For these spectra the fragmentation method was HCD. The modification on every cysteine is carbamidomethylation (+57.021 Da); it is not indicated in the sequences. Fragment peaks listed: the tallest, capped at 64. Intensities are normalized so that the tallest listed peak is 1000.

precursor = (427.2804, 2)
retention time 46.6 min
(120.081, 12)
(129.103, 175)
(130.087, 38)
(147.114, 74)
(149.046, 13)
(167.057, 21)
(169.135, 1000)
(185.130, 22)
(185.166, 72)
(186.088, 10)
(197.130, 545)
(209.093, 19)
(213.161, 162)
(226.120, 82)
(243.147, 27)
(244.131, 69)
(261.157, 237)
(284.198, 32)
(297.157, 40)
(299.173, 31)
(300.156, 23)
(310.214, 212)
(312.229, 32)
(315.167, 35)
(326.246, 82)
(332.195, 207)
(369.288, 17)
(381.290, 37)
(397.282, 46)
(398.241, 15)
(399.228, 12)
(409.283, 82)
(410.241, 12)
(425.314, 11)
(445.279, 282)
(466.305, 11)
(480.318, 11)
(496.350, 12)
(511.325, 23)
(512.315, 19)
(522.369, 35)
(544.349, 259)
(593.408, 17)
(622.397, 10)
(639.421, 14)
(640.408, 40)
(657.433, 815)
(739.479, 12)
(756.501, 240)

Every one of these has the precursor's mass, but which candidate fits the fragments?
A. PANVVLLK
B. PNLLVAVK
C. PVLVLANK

C, PVLVLANK.

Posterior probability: 99%
Fragment annotation:
mz,ion
129.103,y1-H2O
130.087,y1-NH3
147.114,y1
169.135,a2
185.130,int. LA
185.166,int. VL-CO
186.088,int. AN
197.130,b2
213.161,int. VL
243.147,y2-H2O
244.131,y2-NH3
261.157,y2
284.198,int. VLA
299.173,int. LAN
310.214,b3
312.229,int. VLV
315.167,y3-NH3
326.246,int. LVL
332.195,y3
381.290,a4
397.282,int. LVLA
398.241,int. VLAN
409.283,b4
425.314,int. VLVL
445.279,y4
522.369,b5
544.349,y5
593.408,b6
640.408,y6-NH3
657.433,y6
739.479,y7-NH3
756.501,y7